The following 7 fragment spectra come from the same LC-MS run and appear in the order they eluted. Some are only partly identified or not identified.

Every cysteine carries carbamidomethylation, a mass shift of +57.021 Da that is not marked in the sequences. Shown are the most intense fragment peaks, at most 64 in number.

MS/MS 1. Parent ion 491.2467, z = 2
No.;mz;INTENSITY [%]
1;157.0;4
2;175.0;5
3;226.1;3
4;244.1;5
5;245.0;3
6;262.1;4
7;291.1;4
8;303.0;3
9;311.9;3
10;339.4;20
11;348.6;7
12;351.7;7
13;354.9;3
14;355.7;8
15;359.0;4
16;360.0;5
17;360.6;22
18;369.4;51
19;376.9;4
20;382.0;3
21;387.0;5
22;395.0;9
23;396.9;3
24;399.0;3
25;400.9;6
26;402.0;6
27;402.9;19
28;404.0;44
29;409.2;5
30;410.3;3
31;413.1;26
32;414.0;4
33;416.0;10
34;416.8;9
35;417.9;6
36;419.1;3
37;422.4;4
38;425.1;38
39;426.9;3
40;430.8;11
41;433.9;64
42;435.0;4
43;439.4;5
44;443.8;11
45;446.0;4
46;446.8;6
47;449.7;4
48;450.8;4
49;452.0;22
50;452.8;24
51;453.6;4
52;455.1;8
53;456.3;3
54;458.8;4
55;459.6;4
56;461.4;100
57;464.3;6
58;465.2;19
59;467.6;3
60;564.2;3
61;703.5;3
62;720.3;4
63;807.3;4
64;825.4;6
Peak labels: y1 +R 175.0, y2 +S 262.1, y5²⁺ +YRR 369.4, y6²⁺ +E 433.9, b4 564.2, b6 +RS 807.3, b6²⁺ 404.0, y2-H2O 244.1
Best match: DEYRRSR (confidence 70%) / RDEYRRS (confidence 10%) / none of these (confidence 20%)

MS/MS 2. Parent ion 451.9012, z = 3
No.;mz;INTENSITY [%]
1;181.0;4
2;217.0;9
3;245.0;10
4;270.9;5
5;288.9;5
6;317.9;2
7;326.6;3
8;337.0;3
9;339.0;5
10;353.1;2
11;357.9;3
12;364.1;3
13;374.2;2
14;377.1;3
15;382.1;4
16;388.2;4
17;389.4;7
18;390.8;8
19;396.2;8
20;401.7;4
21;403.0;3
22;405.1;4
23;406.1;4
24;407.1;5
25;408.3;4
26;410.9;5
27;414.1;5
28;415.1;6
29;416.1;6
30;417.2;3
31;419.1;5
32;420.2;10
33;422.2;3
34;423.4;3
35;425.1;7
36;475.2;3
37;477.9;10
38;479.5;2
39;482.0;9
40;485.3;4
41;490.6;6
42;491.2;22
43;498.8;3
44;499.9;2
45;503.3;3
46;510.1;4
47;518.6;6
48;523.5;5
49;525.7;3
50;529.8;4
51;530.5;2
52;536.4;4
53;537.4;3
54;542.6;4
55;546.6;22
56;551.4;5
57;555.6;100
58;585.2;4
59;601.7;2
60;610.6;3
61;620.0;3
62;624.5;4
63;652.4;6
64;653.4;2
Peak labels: y3 +KIQ 388.2, y4 +Y 551.4, y5 +T 652.4, y8²⁺ +SLK 491.2, y9²⁺ +E 555.6, b2 +DE 245.0, b3 +E 374.2, y8-H2O²⁺ 482.0, a2 217.0, y9-H2O²⁺ or y9-NH3²⁺ 546.6, y5 isotope 653.4
Best match: DEESLKTYKIQ (confidence 95%)

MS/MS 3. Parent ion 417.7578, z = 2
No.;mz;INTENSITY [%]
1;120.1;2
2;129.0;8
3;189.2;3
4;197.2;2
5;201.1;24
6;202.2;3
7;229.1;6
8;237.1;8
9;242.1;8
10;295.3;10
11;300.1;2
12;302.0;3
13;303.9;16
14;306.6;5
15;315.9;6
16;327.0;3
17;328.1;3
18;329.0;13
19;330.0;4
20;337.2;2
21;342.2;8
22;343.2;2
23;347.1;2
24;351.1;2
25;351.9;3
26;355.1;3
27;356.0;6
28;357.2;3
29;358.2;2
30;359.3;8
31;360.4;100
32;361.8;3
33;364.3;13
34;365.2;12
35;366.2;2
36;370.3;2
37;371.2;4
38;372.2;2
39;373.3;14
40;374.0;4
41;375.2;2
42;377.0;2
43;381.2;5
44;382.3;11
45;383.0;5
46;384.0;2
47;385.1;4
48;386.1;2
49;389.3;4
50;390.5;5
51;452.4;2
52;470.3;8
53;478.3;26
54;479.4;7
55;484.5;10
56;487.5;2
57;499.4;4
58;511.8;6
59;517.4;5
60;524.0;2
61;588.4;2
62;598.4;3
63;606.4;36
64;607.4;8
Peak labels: y2 +FA 237.1, y3 +K 365.2, y4 +I 478.3, y5 +K 606.4, y5²⁺ 303.9, y6²⁺ +I 360.4, b2 +DI 229.1, b4 +KI 470.3, b5 +K 598.4, b6²⁺ +F 373.3, a2 201.1, immonium F 120.1, y3 isotope 366.2, y4 isotope 479.4, y5 isotope 607.4
Best match: DIKIKFA (confidence 95%)

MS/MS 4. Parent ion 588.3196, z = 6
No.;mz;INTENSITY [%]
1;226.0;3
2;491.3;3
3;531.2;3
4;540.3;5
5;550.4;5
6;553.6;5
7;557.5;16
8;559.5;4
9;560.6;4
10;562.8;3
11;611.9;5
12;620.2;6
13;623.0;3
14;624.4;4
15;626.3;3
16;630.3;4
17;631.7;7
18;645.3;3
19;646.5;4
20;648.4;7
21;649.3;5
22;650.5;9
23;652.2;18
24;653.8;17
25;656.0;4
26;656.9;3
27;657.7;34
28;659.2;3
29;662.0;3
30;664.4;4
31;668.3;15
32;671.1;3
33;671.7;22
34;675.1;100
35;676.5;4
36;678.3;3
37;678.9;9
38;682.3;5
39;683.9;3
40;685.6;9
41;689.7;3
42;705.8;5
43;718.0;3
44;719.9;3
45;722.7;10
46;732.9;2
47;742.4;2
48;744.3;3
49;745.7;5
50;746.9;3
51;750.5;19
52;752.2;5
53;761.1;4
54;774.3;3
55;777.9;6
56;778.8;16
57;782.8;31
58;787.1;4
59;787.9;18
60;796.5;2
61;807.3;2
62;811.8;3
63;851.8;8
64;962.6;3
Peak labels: y5 664.4, b11²⁺ or b17³⁺ 685.6
Best match: DKELEEIRNLEIWKAGEVVRSLRPEHNKH (confidence 75%) / none of these (confidence 25%)

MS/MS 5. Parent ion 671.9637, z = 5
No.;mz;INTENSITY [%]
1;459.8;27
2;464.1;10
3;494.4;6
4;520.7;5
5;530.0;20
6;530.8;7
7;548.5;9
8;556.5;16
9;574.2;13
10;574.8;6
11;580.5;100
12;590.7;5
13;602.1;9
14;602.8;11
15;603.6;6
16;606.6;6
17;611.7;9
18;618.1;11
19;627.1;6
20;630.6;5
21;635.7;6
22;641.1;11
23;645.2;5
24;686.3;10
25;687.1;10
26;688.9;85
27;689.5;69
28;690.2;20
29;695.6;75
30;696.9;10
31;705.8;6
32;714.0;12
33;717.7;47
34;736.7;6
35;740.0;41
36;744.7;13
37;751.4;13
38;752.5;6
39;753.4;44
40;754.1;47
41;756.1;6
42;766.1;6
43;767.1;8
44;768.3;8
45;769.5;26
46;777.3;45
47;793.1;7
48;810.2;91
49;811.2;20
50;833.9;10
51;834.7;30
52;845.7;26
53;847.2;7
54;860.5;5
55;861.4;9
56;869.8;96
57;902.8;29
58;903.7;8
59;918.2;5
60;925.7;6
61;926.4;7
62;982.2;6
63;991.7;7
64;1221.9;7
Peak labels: -
Best match: none found

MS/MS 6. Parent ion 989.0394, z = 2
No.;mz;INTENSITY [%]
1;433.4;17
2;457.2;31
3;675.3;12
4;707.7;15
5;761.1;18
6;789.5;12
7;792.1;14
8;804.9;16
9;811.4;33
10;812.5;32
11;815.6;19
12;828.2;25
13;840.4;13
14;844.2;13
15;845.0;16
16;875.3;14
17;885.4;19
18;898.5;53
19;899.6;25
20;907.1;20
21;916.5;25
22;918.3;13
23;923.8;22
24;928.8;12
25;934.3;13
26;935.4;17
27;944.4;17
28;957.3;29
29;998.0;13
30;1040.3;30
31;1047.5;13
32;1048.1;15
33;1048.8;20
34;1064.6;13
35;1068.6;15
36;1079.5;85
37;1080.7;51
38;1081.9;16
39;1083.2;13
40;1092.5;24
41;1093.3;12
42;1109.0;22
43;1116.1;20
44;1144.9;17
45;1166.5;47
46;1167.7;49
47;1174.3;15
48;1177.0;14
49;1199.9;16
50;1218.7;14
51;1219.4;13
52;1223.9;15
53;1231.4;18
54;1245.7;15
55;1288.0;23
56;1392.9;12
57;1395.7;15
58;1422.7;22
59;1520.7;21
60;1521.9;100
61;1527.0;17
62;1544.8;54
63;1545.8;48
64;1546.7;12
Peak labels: y4 457.2, y8 811.4, y9 +S 898.5, b9 1079.5, b10 +S 1166.5, b14 1520.7, y9 isotope 899.6, b9 isotope 1080.7
Best match: DAYLLSRFISPSAVPDLL (confidence 35%) / none of these (confidence 65%)

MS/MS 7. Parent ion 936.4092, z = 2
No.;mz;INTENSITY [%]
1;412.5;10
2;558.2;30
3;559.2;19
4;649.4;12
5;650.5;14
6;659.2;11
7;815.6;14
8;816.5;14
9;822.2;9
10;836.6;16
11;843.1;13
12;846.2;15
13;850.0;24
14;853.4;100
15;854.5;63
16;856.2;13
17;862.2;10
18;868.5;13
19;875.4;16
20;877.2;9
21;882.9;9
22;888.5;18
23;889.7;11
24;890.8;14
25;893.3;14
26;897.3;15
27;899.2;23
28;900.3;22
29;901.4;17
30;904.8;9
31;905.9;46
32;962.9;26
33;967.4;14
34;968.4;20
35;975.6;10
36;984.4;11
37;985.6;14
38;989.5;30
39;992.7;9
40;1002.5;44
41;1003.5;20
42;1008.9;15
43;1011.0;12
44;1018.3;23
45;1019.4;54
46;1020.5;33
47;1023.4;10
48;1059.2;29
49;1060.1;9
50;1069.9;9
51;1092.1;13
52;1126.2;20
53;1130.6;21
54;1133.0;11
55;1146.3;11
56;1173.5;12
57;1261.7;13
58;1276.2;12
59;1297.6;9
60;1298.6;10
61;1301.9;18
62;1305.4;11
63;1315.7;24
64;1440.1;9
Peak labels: y5 558.2, y6 +T 659.2, y8 +PP 853.4, y9 +N 967.4, y11 +FF 1261.7, b8 1019.4, b11-NH3 1297.6, y8 isotope 854.5, b8 isotope 1020.5
Best match: DSFFNFFNPPTPPSEE (confidence 75%) / none of these (confidence 25%)

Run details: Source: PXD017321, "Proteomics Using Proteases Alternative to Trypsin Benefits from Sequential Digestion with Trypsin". The sample was sourced from Schizosaccharomyces pombe OY26. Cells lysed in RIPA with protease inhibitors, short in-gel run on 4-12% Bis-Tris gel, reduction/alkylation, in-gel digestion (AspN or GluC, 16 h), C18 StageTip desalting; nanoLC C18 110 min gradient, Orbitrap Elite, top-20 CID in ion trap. Sample details: strain: oy26; material: whole cell lysate; extract: in-gel digest with AspN. Protease: Asp-N. The peptide ions were fragmented by CID; the mass spectrometer was LTQ Orbitrap Elite. Fragment m/z values are accurate only to about 0.5.